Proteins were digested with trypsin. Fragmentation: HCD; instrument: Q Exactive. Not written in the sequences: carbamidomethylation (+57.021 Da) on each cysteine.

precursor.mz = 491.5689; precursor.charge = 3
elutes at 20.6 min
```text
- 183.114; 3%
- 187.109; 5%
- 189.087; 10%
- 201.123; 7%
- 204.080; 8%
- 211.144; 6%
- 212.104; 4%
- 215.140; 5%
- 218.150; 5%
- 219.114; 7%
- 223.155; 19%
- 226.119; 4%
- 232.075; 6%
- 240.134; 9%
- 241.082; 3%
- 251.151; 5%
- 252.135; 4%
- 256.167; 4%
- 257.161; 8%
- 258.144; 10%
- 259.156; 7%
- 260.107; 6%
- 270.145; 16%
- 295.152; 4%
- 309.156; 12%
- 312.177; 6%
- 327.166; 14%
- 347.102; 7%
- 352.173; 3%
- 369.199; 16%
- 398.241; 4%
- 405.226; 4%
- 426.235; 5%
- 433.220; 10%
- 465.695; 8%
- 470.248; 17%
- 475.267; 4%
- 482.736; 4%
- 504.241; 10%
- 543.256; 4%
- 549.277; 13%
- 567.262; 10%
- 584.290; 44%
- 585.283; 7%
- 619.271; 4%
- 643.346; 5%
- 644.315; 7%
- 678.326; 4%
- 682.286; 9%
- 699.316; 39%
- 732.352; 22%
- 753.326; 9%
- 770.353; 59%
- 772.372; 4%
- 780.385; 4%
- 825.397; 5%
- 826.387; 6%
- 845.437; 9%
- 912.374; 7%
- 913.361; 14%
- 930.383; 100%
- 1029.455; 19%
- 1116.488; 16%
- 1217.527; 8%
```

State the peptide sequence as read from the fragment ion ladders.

The precursor m/z of 491.5689 at charge 3+ translates to a neutral mass of 1471.685 Da.

Series: y; read from: C-terminus; start: water plus a proton (19.018):
y2 312.177: +293.159 = maybe H + R; order not shown
y3 369.199: +57.022 = G
y4 470.248: +101.049 = T
y5 584.290: +114.042 = N
y6 699.316: +115.026 = D
y7 770.353: +71.037 = A
y8 930.383: +160.030 = C(+57.02)
y9 1029.455: +99.072 = V
y10 1116.488: +87.033 = S
y11 1217.527: +101.039 = T
Step from the last y ion to MH+: 255.17 = maybe R + V; order not shown

The steps fix <gap 255.17>TSVCADNTG<gap 293.159>, where a mass stands for residues that they leave open.

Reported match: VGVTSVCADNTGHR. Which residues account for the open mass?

The gap of 255.17 is VGV, calculated 255.158.
The gap of 293.159 is HR, calculated 293.160.
Its calculated mass is 1471.684 Da, and the precursor gives 1471.685.

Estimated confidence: near certain
Peak identities:
- 312.177: y(2) +HR
- 369.199: y(3) +G
- 470.248: y(4) +T
- 584.290: y(5) +N
- 699.316: y(6) +D
- 770.353: y(7) +A
- 930.383: y(8) +C
- 465.695: y(8)(2+)
- 1029.455: y(9) +V
- 1116.488: y(10) +S
- 1217.527: y(11) +T
- 256.167: b(3) +VGV
- 295.152: y(2)-NH3
- 352.173: y(3)-NH3
- 567.262: y(5)-NH3
- 682.286: y(6)-NH3
- 753.326: y(7)-NH3
- 912.374: y(8)-H2O
- 913.361: y(8)-NH3
- 426.235: b(5)-H2O
- 183.114: internal-VT-H2O
- 187.109: internal-SV
- 189.087: internal-TS
- 201.123: internal-VT
- 204.080: internal-CA-CO
- 232.075: internal-CA
- 240.134: internal-GVT-H2O
- 258.144: internal-GVT
- 260.107: internal-VC
- 347.102: internal-CAD
Another precursor seems to contribute: HILDEAER, 2+, precursor 491.75. Ions: b(2) 251.151, y(4) 504.241, y(5) 619.271, y(6) 732.352, y(7) 845.437